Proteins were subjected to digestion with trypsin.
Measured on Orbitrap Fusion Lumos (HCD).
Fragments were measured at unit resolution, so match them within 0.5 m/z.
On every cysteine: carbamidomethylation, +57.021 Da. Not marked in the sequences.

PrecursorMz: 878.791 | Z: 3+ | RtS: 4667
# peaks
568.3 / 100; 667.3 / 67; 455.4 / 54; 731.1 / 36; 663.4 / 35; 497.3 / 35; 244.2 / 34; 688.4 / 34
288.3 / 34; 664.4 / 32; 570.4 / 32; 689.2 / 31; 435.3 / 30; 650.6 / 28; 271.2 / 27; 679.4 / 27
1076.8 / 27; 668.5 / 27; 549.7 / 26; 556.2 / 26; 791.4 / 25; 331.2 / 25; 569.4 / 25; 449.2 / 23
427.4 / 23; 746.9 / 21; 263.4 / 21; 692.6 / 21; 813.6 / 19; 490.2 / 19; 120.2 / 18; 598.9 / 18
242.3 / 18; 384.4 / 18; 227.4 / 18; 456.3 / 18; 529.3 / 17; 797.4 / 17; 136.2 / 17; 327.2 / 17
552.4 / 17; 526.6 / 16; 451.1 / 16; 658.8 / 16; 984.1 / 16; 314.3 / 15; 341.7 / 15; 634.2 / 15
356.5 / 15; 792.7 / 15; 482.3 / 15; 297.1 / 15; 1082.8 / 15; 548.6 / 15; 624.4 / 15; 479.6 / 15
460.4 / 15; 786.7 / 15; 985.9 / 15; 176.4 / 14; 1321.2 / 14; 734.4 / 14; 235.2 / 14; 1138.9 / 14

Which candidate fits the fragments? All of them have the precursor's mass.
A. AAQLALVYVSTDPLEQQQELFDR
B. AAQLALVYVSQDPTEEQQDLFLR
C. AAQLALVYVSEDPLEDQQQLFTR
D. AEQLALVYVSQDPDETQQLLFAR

Final answer: B, AAQLALVYVSQDPTEEQQDLFLR. Matched fragment ions of the b and y series: 7 for A, 13 for B, 9 for C and 0 for D.

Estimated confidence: secure
Annotated peaks: 568.3 b6, 667.3 b7, 455.4 b5, 663.4 y5, 688.4 y11 2+, 288.3 y2, 435.3 y3, 271.2 b3 or y2-NH3, 668.5 b7 13C, 791.4 y6, 569.4 b6 13C, 120.2 F immonium, 384.4 b4, 456.3 b5 13C, 136.2 Y immonium, 548.6 y4, 460.4 y7 2+